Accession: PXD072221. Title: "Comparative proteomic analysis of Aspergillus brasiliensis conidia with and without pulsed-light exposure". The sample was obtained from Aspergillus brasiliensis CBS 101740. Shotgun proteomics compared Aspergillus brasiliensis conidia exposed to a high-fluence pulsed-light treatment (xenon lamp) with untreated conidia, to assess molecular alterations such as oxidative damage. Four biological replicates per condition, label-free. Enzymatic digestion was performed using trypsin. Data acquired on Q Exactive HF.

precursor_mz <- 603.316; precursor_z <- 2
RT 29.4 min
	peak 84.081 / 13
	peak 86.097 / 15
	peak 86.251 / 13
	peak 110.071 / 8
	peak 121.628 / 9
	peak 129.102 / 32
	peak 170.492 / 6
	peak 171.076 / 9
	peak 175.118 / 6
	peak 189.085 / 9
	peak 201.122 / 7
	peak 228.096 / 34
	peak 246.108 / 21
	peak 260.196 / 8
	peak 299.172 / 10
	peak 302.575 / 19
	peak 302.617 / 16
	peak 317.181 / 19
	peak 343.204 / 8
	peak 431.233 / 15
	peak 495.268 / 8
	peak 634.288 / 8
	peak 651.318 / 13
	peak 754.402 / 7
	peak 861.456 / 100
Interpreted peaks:
m/z 175.118: y1 +R
m/z 651.318: y5
m/z 861.456: y7 +PL
m/z 431.233: y7²⁺
m/z 189.085: b2 +ST
m/z 246.108: b3 +G
m/z 634.288: y5-NH3
m/z 171.076: b2-H2O
m/z 228.096: b3-H2O
m/z 299.172: LNA internal
m/z 86.097: L/I immonium
Plausible peptides:
1. STGVPLNAQYR, probability 0.99
Mods: none | Chemical formula: C52H84N16O17 | Calculated monoisotopic mass: 1204.6200 Da | Matched intensity: 58% | Bonds covered: 5 of 10 | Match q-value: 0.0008